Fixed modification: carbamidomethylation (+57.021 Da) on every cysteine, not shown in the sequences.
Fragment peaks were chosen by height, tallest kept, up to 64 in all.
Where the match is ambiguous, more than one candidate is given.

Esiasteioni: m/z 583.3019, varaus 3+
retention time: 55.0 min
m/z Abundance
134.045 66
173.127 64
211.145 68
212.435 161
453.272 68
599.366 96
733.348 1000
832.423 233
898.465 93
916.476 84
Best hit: M[Oxidation]KPIIESTVGIRGTDD
Certainty: 90%
Mods: oxidation on M1; Chemical formula: C73H126N20O27S; Theoretical neutral mass: 1746.8822 Da; Bond coverage: 4 of 15; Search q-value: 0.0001; Measured neutral mass: 1746.884 Da; Order taken from the database: M1-I5, E6-T8, G10-D15
Assignments: 134.045 (y1) | 211.145 (int(PI)) | 453.272 (int(PIIE)) | 599.366 (b5) | 733.348 (y7) | 832.423 (y8) | 898.465 (b8-H2O) | 916.476 (b8)

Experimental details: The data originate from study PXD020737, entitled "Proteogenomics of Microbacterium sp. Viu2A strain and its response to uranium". The specimen is from Microbacterium sp. Sample details: strain: Viu2A. Proteins were proteolysed with trypsin. Mass spectrometer: Q Exactive HF.